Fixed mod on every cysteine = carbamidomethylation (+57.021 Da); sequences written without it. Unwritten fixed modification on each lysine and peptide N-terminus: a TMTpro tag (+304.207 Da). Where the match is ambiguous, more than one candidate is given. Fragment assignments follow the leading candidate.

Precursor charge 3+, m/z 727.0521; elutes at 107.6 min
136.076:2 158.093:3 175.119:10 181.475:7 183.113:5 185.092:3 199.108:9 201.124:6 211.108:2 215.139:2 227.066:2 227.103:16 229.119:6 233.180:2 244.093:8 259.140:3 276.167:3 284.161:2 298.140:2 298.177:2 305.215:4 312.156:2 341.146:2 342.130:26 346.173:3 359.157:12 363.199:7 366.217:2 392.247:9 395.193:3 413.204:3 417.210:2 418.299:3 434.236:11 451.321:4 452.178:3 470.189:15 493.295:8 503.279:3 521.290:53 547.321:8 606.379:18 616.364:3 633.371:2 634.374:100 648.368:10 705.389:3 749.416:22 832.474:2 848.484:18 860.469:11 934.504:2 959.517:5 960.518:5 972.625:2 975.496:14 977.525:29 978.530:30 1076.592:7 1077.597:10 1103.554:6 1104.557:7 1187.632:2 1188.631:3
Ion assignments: {"y1 +R": 175.119, "y2 +T": 276.167, "y3 +S": 363.199, "y4 +A": 434.236, "y5 +L": 547.321, "y6 +T": 648.368, "y7 +T": 749.416, "y8 +V": 848.484, "y9 +E": 977.525, "y10 +V": 1076.592, "b1 +S": 392.247, "b2 +E": 521.290, "b3 +L": 634.374, "b5 +PE": 860.469, "b6 +D": 975.496, "b7 +Q": 1103.554, "y1-17": 158.093, "y2-17": 259.140, "y3-17": 346.173, "y4-17": 417.210, "y9-18": 959.517, "y11-17": 1187.632, "b2-18": 503.279, "b3-18": 616.364, "a2": 493.295, "a3": 606.379, "a5": 832.474, "int(VT-18)": 183.113, "int(PE-28)": 199.108, "int(VT)": 201.124, "int(VE-18)": 211.108, "int(TL)": 215.139, "int(PE)": 227.103, "int(VE)": 229.119, "int(DQ)": 244.093, "int(PED)": 342.130, "int(PEDQ)": 470.189, "tag ion": 305.215, "y9-18 M+1": 960.518, "y9 M+1": 978.530, "b7 M+1": 1104.557, "y11-17 M+1": 1188.631}
Leading candidate: SELPEDQVEVTTLASTR
Confidence: very strong
Lower-ranked matches: none close
Molecular formula: C86[13C]7H156N22[15N]2O35
Theoretical neutral mass: 2178.1340 Da
Bond coverage: 15 of 16
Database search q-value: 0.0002
Organism: Mus musculus
Observed mass: 2178.134 Da

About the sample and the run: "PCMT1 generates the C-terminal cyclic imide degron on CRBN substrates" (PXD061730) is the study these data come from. Species in the dataset: Homo sapiens and Mus musculus. Recorded for this sample: run type: fraction series; material: hippocampus; tmt channels: wild type and Crbn knockout mice (4 each); fraction: 10. Proteolysis was carried out with trypsin. Note that the data were acquired on Orbitrap Eclipse with HCD fragmentation.